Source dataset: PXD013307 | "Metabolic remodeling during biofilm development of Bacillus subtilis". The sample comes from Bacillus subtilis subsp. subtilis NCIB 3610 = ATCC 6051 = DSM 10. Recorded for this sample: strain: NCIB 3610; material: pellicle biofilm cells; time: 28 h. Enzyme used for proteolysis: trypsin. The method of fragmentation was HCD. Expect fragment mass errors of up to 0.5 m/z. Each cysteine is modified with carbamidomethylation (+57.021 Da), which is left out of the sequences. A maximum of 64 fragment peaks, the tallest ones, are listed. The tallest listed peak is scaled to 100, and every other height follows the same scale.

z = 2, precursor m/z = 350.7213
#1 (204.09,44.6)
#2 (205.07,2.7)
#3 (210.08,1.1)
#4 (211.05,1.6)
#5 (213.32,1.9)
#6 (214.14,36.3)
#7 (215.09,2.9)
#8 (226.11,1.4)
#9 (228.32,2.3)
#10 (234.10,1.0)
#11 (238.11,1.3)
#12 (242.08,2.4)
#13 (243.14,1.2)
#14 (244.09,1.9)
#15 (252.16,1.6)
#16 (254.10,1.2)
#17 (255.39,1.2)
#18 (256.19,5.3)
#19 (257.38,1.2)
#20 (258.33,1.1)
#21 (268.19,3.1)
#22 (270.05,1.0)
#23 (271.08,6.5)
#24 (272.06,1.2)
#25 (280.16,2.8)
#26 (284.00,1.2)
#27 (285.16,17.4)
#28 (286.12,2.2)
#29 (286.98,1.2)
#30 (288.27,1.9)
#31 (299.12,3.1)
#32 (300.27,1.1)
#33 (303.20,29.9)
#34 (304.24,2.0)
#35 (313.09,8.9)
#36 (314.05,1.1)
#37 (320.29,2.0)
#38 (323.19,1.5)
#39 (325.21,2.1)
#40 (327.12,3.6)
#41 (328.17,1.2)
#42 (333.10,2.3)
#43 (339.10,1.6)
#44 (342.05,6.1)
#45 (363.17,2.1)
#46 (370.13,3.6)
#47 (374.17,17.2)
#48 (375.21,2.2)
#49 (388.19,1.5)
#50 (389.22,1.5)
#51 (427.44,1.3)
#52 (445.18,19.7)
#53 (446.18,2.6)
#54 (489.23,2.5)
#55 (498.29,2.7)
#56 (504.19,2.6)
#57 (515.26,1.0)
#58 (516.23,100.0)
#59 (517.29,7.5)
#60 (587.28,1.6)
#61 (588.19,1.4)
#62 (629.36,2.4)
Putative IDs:
  AIAAAVGK [very high]
PTMs: none
Formula: C31H57N9O9
Share of listed intensity explained: 66%
Bond coverage: 6 of 7
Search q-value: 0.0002
Source protein: Uncharacterized protein YjjA (yjjA, O34394)
Residues: 226-233
Neutral mass: 699.428 Da
Order taken from the database: G7-K8
Interpreted peaks:
  204.09 y(2)
  256.19 b(3)
  285.16 y(3)-H2O
  299.12 a(4)
  303.20 y(3)
  327.12 b(4)
  374.17 y(4)
  375.21 y(4) M+1
  445.18 y(5)
  446.18 y(5) M+1
  498.29 y(6)-H2O
  516.23 y(6)
  517.29 y(6) M+1
  629.36 y(7)